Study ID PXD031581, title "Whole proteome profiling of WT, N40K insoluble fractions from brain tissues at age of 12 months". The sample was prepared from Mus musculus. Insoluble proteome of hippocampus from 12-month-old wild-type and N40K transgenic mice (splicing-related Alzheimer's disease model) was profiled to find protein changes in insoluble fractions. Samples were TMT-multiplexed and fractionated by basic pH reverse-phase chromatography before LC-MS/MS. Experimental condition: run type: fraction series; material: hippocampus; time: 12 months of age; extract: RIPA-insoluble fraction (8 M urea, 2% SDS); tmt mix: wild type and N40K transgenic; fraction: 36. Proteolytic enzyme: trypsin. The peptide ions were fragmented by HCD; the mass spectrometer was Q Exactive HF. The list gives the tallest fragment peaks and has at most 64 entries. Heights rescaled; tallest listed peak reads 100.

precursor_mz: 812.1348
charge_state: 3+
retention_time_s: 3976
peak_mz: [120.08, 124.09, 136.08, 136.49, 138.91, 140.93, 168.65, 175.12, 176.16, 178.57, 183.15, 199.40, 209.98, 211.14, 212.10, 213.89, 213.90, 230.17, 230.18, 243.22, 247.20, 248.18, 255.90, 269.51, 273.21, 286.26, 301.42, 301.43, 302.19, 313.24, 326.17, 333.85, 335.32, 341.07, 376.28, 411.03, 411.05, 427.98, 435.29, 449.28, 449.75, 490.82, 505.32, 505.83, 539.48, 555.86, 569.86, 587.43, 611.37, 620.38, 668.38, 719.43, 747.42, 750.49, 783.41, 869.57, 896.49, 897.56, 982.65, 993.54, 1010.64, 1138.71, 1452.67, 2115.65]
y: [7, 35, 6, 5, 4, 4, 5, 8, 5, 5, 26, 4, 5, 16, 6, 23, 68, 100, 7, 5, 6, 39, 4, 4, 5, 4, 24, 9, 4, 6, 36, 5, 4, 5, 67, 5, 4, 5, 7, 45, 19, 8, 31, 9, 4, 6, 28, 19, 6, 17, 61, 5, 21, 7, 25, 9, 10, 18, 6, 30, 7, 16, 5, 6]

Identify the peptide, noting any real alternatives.
[TMT6plex]-K[TMT6plex]YFLQTTTPLDYEK[TMT6plex]
How sure: 99%

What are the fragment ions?
120.08 -> imm F; 136.08 -> imm Y; 183.15 -> PL-CO internal; 211.14 -> PL internal; 230.17 -> tag ion; 326.17 -> PLD internal; 376.28 -> y1; 449.28 -> b3^2+; 505.32 -> y2; 505.83 -> b4^2+; 569.86 -> b5^2+; 587.43 -> b1; 611.37 -> b6-H2O^2+; 620.38 -> b6^2+; 668.38 -> y3; 750.49 -> b2; 783.41 -> y4; 869.57 -> a3; 896.49 -> y5; 897.56 -> b3; 982.65 -> a4; 993.54 -> y6; 1010.64 -> b4; 1138.71 -> b5

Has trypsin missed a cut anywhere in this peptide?
Missed cleavage count: 1; located after K1.